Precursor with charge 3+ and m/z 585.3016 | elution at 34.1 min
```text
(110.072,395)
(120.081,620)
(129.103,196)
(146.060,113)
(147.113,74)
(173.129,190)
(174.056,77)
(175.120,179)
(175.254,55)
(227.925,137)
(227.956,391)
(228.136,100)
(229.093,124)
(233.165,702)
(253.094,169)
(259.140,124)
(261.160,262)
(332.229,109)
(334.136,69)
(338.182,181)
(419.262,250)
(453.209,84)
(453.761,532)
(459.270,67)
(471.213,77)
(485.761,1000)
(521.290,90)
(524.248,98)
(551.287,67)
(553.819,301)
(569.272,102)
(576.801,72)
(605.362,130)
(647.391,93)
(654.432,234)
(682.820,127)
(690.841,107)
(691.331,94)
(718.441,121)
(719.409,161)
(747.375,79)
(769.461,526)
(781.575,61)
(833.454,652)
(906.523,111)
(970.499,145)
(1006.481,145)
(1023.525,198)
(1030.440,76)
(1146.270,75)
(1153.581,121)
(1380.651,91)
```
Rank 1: IFINNEW[Trp->Kynurenin]NNSVSGKK [probable]
PTMs: oxidation to kynurenine on W7
Formula: C77H120N22O25
Error: +2.0 ppm
Matched intensity: 35%
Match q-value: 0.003
Observed mass: 1752.883 Da
Order taken from the database: I1-F2, N4-E6, S10-V11, G13-K14
Peak assignments:
120.081	imm(F)
129.103	y1-H2O
147.113	y1
233.165	a2
261.160	b2
332.229	y3
419.262	y4
605.362	y6
690.841	y12 2+
719.409	y7
747.375	y13 2+
833.454	y8
1023.525	y9
1380.651	y12

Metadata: Organisms in this study: Mus musculus and Heterocephalus glaber. Tissue homogenized in RIPA, SDS-PAGE, gel bands (22-65 kDa) excised, reduced, alkylated, trypsin digested, StageTip cleanup; nanoLC C18 on Orbitrap Exploris 480 with FAIMS (-40/-60 V), DDA top 12. Conditions of this sample: extract: in-gel tryptic digest. Digestion: trypsin. Fragmentation: HCD; instrument: Orbitrap Exploris 480.